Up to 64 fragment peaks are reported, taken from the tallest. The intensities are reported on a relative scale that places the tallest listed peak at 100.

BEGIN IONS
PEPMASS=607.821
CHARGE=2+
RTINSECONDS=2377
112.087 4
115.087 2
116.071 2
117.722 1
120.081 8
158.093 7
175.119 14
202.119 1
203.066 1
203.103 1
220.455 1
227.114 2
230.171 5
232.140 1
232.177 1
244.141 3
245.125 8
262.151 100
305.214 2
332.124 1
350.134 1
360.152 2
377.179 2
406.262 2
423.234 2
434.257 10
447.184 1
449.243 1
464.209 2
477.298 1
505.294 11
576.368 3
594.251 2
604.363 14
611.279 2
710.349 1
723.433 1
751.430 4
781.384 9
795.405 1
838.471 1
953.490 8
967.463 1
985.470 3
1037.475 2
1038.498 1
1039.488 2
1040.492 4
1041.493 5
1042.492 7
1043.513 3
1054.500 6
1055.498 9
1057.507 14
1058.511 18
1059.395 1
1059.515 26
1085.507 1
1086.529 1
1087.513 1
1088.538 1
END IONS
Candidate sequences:
1. (+304.21)-EAVFSDSR (0.99)
Modified residues: a TMTpro tag on the N-terminus
Elemental formula: C46[13C]7H84N12[15N]2O18
Explained intensity: 64%
Bonds covered: 7 of 7
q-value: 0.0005
Residues the ladder does not order: none
Assigned peaks: 112.087 [Imm-R-NH3], 120.081 [Imm-F], 158.093 [y1-NH3], 175.119 [y1], 203.066 [SD internal], 244.141 [y2-H2O], 245.125 [y2-NH3], 262.151 [y2], 305.214 [cleaved tag], 332.124 [FSD-H2O internal], 350.134 [FSD internal], 360.152 [y3-NH3], 377.179 [y3], 406.262 [a1], 434.257 [b1], 447.184 [y4-NH3], 464.209 [y4], 477.298 [a2], 505.294 [b2], 576.368 [a3], 594.251 [y5-NH3], 604.363 [b3], 611.279 [y5], 710.349 [y6], 723.433 [a4], 751.430 [b4], 781.384 [y7], 838.471 [b5], 953.490 [b6]

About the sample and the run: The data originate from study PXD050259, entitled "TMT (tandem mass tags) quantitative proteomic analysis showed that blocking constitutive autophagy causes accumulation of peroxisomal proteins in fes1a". Sample from Arabidopsis thaliana. Sample conditions: material: seedlings; medium: MS solid medium. The digest was prepared with trypsin. These are HCD spectra acquired on Q Exactive HF.